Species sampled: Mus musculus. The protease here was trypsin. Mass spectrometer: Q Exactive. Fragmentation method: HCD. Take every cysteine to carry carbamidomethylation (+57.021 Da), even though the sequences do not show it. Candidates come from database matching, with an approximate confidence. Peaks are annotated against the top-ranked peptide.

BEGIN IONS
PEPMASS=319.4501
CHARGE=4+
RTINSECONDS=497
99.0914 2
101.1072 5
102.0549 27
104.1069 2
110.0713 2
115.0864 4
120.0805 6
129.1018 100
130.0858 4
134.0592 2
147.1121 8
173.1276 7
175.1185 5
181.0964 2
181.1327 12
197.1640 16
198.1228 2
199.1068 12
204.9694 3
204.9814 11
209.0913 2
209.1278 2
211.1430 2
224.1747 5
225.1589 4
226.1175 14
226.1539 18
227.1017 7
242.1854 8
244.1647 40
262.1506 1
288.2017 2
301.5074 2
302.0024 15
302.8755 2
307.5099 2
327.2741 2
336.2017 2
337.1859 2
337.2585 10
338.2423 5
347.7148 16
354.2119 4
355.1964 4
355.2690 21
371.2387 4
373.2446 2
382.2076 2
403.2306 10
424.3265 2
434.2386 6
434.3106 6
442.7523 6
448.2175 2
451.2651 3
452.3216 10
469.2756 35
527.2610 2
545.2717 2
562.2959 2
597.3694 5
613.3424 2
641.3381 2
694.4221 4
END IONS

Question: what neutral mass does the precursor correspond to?
The value is 1273.771 Da, the product of (m/z − 1.00728) and 4.

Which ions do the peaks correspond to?
147.1121 y_1; 244.1647 y_2; 469.2756 y_4; 597.3694 y_5; 694.4221 y_6; 347.7148 y_6^2; 307.5099 y_8^3; 242.1854 b_2; 355.2690 b_3; 452.3216 b_4; 129.1018 y_1-H2O; 130.0858 y_1-NH3; 226.1539 y_2-H2O; 354.2119 y_3-H2O; 355.1964 y_3-NH3; 451.2651 y_4-H2O; 403.2306 y_7-H2O^2; 224.1747 b_2-H2O; 225.1589 b_2-NH3; 337.2585 b_3-H2O; 338.2423 b_3-NH3; 434.3106 b_4-H2O; 101.1072 a_1; 327.2741 a_3; 424.3265 a_4; 102.0549 immonium E

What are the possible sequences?
1. KLLPEPKPQPK: almost certain, 99%

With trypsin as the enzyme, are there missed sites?
Cleavage was missed after K1, for a total of 1.

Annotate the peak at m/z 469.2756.
m/z 469.2756 is labelled y_4, which refers to the last 4 residues (PQPK), charge 1+.

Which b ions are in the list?
b2, b3 and b4.

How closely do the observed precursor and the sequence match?
The deviation from the calculated m/z of 319.4512 is -3.5 ppm.